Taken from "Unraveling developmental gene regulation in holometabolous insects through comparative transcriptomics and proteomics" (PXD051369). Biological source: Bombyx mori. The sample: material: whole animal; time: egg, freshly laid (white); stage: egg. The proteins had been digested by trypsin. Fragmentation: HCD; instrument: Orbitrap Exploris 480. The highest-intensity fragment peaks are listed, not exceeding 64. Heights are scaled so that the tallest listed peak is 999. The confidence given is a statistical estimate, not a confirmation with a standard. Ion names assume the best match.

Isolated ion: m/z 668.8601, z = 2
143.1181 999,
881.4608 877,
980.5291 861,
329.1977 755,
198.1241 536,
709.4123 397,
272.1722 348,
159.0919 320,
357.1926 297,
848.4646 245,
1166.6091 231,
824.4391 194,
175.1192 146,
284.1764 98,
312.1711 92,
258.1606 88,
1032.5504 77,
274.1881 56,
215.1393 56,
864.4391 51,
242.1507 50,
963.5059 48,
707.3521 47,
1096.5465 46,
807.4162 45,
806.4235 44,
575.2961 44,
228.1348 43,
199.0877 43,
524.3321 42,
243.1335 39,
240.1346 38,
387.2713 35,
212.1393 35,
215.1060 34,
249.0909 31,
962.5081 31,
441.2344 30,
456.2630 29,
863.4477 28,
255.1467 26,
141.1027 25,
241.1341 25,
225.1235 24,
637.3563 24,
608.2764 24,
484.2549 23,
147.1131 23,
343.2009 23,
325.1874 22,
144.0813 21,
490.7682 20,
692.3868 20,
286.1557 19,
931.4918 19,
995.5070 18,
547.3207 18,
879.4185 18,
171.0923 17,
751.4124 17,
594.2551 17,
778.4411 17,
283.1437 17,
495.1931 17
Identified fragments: a1 at 143.1181; Imm-W at 159.0919; y1 at 175.1192; internal WV-CO at 258.1606; y2 at 274.1881; internal WV at 286.1557; a2 at 329.1977; b2 at 357.1926; y3 at 387.2713; y8²⁺ at 441.2344; b3 at 456.2630; y9²⁺ at 490.7682; y4 at 524.3321; y10-NH3²⁺ at 575.2961; y6-H2O at 692.3868; y7-H2O at 806.4235; y7-NH3 at 807.4162; y7 at 824.4391; y8-H2O at 863.4477; y8-NH3 at 864.4391; y8 at 881.4608; y9-NH3 at 963.5059; y9 at 980.5291; y10 at 1166.6091
Possible identities:
1. (cam)-LWVGNGEHIVR, 85%
2. none of these, 15%
Mods: carbamidomethylation on the N-terminus
Elemental formula: C60H93N19O16
Calculated monoisotopic mass: 1335.7048 Da
Share of listed intensity explained: 66%
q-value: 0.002
Protein match: Uncharacterized protein (A0A8R1WFA7)
Position in protein: 84-94
Precursor neutral mass: 1335.706 Da
Order not shown by the fragments: N5-E7